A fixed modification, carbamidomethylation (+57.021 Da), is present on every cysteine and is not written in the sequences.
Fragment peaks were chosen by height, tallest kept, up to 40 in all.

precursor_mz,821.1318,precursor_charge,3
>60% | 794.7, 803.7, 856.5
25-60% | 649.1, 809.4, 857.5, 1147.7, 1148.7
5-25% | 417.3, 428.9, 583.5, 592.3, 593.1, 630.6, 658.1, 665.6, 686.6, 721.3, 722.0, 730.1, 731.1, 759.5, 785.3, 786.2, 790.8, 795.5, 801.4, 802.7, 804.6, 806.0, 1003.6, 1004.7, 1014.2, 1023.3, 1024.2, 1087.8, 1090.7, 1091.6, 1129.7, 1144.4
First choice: HLNLPILPTTTIGSFPQTLELR - strong
Formula: C113H185N29O32 | Source protein: 5-methyltetrahydropteroyltriglutamate--homocysteine S-methyltransferase (KP509_14G083200, A0A8T2TEU5)
Fragment ions: 417.3 = y3 +ELR, 759.5 = y6 +QTL, 856.5 = y7 +P, 428.9 = y7++, 1003.6 = y8 +F, 1090.7 = y9 +S, 1147.7 = y10 +G, 801.4 = b7, 658.1 = b12++, 686.6 = b13++ +G, 730.1 = b14++ +S, 803.7 = b15++ +F, 1023.3 = b19++, 1087.8 = b20++ +E, 1144.4 = b21++ +L, 1129.7 = y10-H2O, 649.1 = b12-H2O++, 794.7 = b15-H2O++, 1014.2 = b19-H2O++, 857.5 = y7 13C, 1004.7 = y8 13C, 1091.6 = y9 13C, 1148.7 = y10 13C

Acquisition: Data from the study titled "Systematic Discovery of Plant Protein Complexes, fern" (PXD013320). Derived from Ceratopteris richardii. Sample conditions: run type: fraction series; material: frond extract; extract: native extract, size exclusion chromatography. For digestion, trypsin was used. The data come from Orbitrap Fusion. Fragments were measured at unit resolution, so match them within 0.5 m/z.